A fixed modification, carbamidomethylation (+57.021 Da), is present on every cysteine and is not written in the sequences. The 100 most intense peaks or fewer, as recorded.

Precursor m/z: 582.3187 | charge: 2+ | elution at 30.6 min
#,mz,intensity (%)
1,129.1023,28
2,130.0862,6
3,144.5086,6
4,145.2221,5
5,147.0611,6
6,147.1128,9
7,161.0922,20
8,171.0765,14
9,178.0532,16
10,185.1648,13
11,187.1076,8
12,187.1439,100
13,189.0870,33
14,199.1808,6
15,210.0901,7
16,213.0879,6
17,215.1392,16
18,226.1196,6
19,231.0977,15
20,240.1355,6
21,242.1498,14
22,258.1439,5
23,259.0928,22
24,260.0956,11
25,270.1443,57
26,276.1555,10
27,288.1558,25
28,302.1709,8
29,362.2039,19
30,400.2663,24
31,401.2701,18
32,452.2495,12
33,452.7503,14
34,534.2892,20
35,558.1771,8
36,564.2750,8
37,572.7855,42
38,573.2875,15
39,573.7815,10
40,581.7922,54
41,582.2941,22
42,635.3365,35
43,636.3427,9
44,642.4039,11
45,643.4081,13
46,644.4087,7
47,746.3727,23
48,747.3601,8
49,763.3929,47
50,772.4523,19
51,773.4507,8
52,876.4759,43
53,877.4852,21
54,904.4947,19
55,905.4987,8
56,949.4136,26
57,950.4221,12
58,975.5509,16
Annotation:
| m/z | ion |
|---|---|
| 147.1128 | y1 +K |
| 362.2039 | y3 +SQ |
| 534.2892 | y5 +TA |
| 635.3365 | y6 +T |
| 763.3929 | y7 +Q |
| 876.4759 | y8 +I |
| 975.5509 | y9 +V |
| 189.0870 | b2 +TS |
| 288.1558 | b3 +V |
| 129.1023 | y1-H2O |
| 130.0862 | y1-NH3 |
| 258.1439 | y2-NH3 |
| 746.3727 | y7-NH3 |
| 171.0765 | b2-H2O |
| 270.1443 | b3-H2O |
| 161.0922 | a2 |
| 187.1076 | int SV |
| 242.1498 | int IQ |
| 636.3427 | y6 isotope |
| 877.4852 | y8 isotope |
Best candidate: TSVIQTTASQK
Confidence in the match: almost certain, 99%
Modified residues: none | Chemical formula: C48H86N14O19 | Theoretical neutral mass: 1162.6194 Da | Bonds covered: 7 of 10 | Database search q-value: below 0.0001 | Neutral mass: 1162.623 Da | Residues whose order the peaks leave open: T1-S2, T7-A8, S9-Q10

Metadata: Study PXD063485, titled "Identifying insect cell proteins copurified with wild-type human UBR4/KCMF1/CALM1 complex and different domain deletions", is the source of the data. Biological source: Trichoplusia ni. Sample details: strain: High Five cells; material: purified recombinant human UBR4/KCMF1/CALM1 complex with copurified insect proteins; extract: HisTrap affinity and size-exclusion purification. Protease used: trypsin. Fragment spectra were generated by HCD and measured on Orbitrap Exploris 480.